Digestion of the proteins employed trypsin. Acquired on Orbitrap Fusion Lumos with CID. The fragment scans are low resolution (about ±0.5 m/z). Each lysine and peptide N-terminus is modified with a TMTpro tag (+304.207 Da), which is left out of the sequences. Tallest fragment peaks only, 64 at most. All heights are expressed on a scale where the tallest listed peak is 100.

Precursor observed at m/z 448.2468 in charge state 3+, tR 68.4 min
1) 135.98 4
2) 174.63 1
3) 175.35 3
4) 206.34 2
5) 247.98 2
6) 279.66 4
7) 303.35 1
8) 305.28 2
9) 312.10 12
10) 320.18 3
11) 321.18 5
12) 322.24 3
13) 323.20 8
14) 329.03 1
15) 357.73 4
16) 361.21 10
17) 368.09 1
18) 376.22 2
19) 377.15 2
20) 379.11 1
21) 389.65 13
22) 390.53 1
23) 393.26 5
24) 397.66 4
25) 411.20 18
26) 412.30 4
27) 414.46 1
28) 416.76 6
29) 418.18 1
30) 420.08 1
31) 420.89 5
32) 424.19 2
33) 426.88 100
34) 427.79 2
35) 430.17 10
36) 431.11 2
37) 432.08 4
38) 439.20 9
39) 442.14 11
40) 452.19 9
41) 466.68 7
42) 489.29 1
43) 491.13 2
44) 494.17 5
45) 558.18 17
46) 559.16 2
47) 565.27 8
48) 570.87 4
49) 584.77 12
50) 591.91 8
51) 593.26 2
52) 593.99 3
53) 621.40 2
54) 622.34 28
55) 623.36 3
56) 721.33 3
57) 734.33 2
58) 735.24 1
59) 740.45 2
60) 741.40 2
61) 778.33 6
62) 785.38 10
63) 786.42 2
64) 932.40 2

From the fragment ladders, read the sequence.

At charge 3+, a precursor m/z of 448.2468 gives a neutral mass of 1341.719 Da.

Here is the y series, read from the C-terminus and starting from water plus a proton (19.018):
y2 312.10: +293.08 = a gap consistent with H + R
y3 411.20: +99.10 = V
y4 558.18: +146.98 = maybe F, or M(+15.99)
y5 721.33: +163.15 = Y
y6 778.33: +57.00 = G
How far from the last y ion to MH+? 564.40 = a gap consistent with E + M, or F + L/I, or L/I + M(+15.99), or P + Y, after taking off the terminal +304.21

b series, read from the N-terminus, beginning at a proton (1.007):
b1 452.19: +451.18 = F with the terminal +304.21
b2 565.27: +113.08 = L/I
b3 622.34: +57.07 = G
b4 785.38: +163.04 = Y
b5 932.40: +147.02 = maybe F, or M(+15.99)
Last b ion to whole peptide (MH+, less water): 392.32 = a gap that this step does not resolve

These singly charged ions give only part of the sequence: FLGY(147.02 Da)V(293.08 Da). I and L are not distinguished.

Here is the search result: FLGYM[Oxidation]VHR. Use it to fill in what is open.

M[Oxidation] accounts for the 147.02 gap (calc. 147.035).
HR accounts for the 293.08 gap (calc. 293.160).
Total: 1341.719 Da calculated, 1341.719 Da from the precursor.

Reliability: 99%
Annotation:
- 135.98: immonium Y
- 279.66: y4²⁺
- 312.10: y2
- 361.21: y5²⁺
- 389.65: y6²⁺
- 411.20: y3
- 412.30: y3 iso1
- 442.14: p-H2O³⁺
- 452.19: b1
- 466.68: b5²⁺
- 558.18: y4
- 559.16: y4 iso1
- 565.27: b2
- 584.77: b7²⁺
- 622.34: b3
- 623.36: b3 iso1
- 721.33: y5
- 778.33: y6
- 785.38: b4
- 786.42: b4 iso1
- 932.40: b5